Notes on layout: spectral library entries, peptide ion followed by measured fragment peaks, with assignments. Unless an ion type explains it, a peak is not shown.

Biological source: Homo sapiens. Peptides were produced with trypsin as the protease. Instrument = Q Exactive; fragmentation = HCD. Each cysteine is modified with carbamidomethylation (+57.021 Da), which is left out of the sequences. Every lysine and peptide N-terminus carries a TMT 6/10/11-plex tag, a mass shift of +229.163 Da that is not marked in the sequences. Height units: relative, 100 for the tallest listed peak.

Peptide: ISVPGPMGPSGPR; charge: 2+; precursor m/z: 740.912
175.120	3 "y1"
230.171	100 "whole tag"
252.136	1 "internal PGP"
255.146	4 "y2-NH3"
272.173	1 "y2"
312.168	5 "y3-NH3"
315.260	20 "a1"
329.195	3 "y3"
343.255	28 "b1"
402.294	5 "a2"
412.275	7 "b2-H2O"
430.287	42 "b2"
496.254	3 "y5-NH3"
501.361	15 "a3"
511.342	6 "b3-H2O"
513.283	3 "y5"
529.356	21 "b3"
553.272	5 "y6-NH3"
570.304	3 "y6"
683.430	9 "b5"
731.911	3 "prec-H2O++"
732.417	4 "prec-H2O++ isotope"
781.369	3 "y8-NH3"
798.398	4 "y8"
838.392	2 "y9-NH3"
855.413	6 "y9"
883.531	2 "a7"
911.523	3 "b7"
935.441	11 "y10-NH3"
952.468	56 "y10"
968.547	4 "b8"
1051.538	5 "y11"
1138.570	24 "y12"
1152.620	4 "b10"
Assignment confidence: 0.99

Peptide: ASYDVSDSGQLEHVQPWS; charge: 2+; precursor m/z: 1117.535
110.072	100 "immonium H"
159.092	12 "immonium W"
209.140	7 "internal HV-CO"
230.171	42 "whole tag"
237.135	8 "internal HV"
239.114	3 "internal EH-CO"
256.145	6 "internal PW-CO"
267.109	9 "internal EH"
273.118	6 "internal SGQ"
273.214	7 "a1"
284.139	12 "internal PW"
292.130	14 "y2"
301.208	10 "b1"
365.194	13 "internal HVQ"
366.181	6 "internal EHV"
380.194	3 "internal LEH"
388.239	8 "b2"
389.184	12 "y3"
499.232	14 "y4-H2O"
517.241	3 "y4"
551.304	4 "b3"
666.332	56 "b4"
765.398	32 "b5"
800.873	6 "b13-H2O++"
801.363	6 "b13-NH3++"
809.884	50 "b13++"
852.429	14 "b6"
859.415	19 "b14++"
923.449	20 "b15++"
967.460	45 "b7"
1054.493	11 "b8"
1111.518	15 "b9"
1239.576	43 "b10"
1352.667	21 "b11"
1481.697	60 "b12"
1618.759	10 "b13"
Assignment confidence: 0.99

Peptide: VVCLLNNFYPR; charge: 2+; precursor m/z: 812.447
112.087	3 "immonium R-NH3"
120.081	19 "immonium F"
136.076	8 "immonium Y"
158.092	3 "y1-NH3"
175.119	11 "y1"
230.170	100 "whole tag"
255.145	10 "y2-NH3"
272.172	8 "y2"
301.243	13 "a1"
329.238	17 "b1"
428.307	8 "b2"
588.333	10 "b3"
701.423	12 "b4"
814.506	8 "b5"
928.542	4 "b6"
1036.557	4 "y8"
1042.591	6 "b7"
1196.580	7 "y9"
1295.654	13 "y10"
Assignment confidence: 0.99